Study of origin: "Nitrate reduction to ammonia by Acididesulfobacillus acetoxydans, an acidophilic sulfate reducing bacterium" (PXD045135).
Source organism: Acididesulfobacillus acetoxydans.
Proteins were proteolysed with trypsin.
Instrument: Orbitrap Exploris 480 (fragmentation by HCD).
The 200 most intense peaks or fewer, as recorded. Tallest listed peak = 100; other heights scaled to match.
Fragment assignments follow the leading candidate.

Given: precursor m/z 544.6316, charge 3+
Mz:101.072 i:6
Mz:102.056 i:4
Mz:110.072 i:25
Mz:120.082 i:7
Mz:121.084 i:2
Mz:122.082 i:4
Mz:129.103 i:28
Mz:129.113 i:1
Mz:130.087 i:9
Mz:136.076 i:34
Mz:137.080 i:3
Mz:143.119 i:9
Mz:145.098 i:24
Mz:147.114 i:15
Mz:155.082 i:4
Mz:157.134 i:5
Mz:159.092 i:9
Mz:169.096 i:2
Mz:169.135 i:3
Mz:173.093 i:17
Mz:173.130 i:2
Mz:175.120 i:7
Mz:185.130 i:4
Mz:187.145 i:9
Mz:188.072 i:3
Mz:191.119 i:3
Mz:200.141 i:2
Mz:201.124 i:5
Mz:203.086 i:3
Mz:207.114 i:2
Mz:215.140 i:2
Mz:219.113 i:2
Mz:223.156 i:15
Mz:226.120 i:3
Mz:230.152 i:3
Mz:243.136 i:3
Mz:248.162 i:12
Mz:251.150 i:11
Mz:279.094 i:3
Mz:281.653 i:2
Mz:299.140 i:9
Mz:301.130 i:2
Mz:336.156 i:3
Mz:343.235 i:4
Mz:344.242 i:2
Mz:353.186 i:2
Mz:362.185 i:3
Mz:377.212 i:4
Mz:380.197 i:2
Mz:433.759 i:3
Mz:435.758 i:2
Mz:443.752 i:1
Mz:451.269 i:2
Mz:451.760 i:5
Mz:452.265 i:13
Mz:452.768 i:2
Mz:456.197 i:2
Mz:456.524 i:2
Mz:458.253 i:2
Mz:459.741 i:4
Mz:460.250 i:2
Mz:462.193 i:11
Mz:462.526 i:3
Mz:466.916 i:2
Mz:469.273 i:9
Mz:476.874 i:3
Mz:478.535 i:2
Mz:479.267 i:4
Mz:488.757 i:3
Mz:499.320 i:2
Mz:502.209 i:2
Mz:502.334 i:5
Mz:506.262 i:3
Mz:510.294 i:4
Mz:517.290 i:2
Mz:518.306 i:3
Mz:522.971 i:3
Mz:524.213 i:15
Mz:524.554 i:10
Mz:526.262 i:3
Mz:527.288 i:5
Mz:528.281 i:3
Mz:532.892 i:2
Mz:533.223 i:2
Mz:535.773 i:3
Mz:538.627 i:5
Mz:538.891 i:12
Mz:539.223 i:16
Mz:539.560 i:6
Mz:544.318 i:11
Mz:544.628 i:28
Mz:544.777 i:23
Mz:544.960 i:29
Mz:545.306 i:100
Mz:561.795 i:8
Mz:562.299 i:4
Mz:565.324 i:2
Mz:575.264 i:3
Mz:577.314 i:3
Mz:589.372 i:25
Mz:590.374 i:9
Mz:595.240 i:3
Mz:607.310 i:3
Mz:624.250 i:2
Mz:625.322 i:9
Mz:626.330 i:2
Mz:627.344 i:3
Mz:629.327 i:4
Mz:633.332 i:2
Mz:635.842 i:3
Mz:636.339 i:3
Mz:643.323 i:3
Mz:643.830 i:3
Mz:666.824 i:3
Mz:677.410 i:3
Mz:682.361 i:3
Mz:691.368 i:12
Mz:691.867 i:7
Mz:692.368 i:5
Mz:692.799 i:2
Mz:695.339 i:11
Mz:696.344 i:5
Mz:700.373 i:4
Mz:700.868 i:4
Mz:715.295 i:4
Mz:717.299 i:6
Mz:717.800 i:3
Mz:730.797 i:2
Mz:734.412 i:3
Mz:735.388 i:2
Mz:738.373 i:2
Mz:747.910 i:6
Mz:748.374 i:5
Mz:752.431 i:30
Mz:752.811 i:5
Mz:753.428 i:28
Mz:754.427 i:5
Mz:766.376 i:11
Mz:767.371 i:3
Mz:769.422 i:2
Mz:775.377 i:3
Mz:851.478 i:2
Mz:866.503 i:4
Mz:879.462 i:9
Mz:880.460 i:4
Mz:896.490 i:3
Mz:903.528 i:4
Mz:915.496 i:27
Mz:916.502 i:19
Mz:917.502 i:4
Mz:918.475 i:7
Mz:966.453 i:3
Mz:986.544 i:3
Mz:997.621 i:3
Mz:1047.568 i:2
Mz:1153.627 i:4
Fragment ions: {"102.056": "E immonium", "110.072": "H immonium", "129.103": "y1-H2O", "130.087": "y1-NH3", "136.076": "Y immonium", "137.080": "Y immonium M+1", "147.114": "y1", "223.156": "a2", "230.152": "y2-H2O", "248.162": "y2", "251.150": "b2", "281.653": "b5-H2O 2+", "362.185": "b3-H2O", "377.212": "y6 2+", "380.197": "b3", "433.759": "y7 2+", "451.269": "a4", "469.273": "y8 2+", "479.267": "b4", "506.262": "internal-KDYV", "510.294": "y4", "538.627": "precursor-H2O 3+", "544.628": "precursor 3+", "544.960": "precursor 3+ M+1", "561.795": "b10 2+", "562.299": "b10 2+ M+1", "577.314": "y10 2+", "607.310": "y5-H2O", "625.322": "y5", "626.330": "y5 M+1", "643.323": "b11 2+", "643.830": "b11 2+ M+1", "682.361": "y12-H2O 2+", "691.368": "y12 2+", "691.867": "y12 2+ M+1", "692.368": "y12 2+ M+2", "695.339": "b6", "696.344": "b6 M+1", "747.910": "y13 2+", "766.376": "b7", "866.503": "y7", "879.462": "b8", "880.460": "b8 M+1"}
ID: HIEVTDALKDYVTK
Reliability: almost certain, 99%
PTMs: none; Formula: C73H118N18O24; Precursor error: +10.0 ppm; Intensity explained: 34%; Cleavages seen: 12 of 13; Taxon: Acididesulfobacillus acetoxydans; Measured neutral mass: 1630.873 Da; Order not fixed by the main ion series: T5-D6